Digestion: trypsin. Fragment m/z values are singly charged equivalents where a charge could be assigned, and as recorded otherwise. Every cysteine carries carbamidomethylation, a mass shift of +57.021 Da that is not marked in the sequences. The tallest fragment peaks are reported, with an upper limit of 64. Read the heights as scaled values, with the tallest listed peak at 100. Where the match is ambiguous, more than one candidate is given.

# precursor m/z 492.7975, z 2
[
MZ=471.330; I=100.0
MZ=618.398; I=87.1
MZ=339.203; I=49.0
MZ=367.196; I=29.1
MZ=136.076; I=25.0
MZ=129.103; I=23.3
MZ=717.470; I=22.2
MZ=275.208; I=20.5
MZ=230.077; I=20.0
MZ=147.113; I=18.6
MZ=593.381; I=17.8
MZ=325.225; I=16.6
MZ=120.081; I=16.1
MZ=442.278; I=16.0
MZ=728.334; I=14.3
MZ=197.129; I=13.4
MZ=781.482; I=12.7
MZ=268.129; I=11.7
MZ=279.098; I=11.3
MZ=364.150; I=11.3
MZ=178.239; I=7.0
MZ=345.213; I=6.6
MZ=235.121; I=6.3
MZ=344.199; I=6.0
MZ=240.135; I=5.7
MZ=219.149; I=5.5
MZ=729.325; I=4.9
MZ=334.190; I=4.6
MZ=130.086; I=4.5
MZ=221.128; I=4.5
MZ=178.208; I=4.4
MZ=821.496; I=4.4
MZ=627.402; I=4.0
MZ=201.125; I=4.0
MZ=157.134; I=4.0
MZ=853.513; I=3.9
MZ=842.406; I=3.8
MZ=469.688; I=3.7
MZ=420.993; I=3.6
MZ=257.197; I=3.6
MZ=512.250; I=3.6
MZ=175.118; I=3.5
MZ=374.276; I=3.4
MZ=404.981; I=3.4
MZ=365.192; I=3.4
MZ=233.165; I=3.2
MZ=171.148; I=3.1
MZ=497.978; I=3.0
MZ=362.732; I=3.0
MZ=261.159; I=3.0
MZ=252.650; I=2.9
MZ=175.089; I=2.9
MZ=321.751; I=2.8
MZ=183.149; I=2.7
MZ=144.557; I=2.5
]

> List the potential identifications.
(pyro)-QGVVFPVKK
Confidence in the match: very high

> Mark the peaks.
imm(F) at 120.081, y1-H2O at 129.103, y1-NH3 at 130.086, y1 at 147.113, PV internal at 197.129, a3 at 240.135, y2-H2O at 257.197, b3 at 268.129, y2 at 275.208, PVK internal at 325.225, a4 at 339.203, VFP internal at 344.199, b4 at 367.196, y3 at 374.276, y4 at 471.330, y5 at 618.398, y6 at 717.470